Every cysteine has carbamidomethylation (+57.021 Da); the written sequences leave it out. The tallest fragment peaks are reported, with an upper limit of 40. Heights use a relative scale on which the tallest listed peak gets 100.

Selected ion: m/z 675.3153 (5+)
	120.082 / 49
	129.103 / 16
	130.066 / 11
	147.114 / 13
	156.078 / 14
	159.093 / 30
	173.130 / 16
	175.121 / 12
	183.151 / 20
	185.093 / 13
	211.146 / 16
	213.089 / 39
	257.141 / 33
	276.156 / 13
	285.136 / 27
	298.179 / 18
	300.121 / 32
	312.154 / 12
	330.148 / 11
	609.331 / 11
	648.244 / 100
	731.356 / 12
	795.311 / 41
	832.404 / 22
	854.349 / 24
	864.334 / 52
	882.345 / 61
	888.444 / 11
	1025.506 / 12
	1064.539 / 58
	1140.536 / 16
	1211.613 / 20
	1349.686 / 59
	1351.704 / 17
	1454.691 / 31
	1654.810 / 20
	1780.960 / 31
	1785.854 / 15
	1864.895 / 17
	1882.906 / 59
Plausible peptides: {"RCSEDFSPLSPDVPMTVNTVDHSHSTTVEK": "probable"}
Mass error: +0.1 ppm | Share of listed intensity explained: 67% | Bonds covered: 12 of 29 | Source protein: Zinc finger FYVE domain-containing protein 16 (ZFYVE16, Q7Z3T8) | Organism: Homo sapiens | Order taken from the database: R1-D5, P8-V13, T16-V17, N18-V20, S23-V28
Fragment ions: 147.114 y1+; 276.156 y2+; 888.444 y8+; 1025.506 y9+; 1140.536 y10+; 1454.691 y13+; 1654.810 y15+; 1785.854 y16+; 1882.906 y17+; 648.244 b5+; 795.311 b6+; 882.345 b7+; 129.103 y1-H2O+; 130.066 y2-NH3++; 1864.895 y17-H2O+; 864.334 b7-H2O+; 854.349 a7+; 183.151 PL-CO internal; 185.093 SP internal; 211.146 PL internal; 213.089 PD internal; 298.179 SPL internal; 300.121 SPD internal; 330.148 PMT internal; 609.331 PLSPDV internal; 120.082 F immonium

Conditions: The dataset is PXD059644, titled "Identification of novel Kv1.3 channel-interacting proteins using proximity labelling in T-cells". Source species: Homo sapiens. Sample details: strain: Jurkat clone E6-1; material: cells; medium: RPMI-1640 with 10% FBS. Proteins were proteolysed with trypsin. Recorded on Q Exactive. Fragment m/z values are singly charged equivalents where a charge could be assigned, and as recorded otherwise.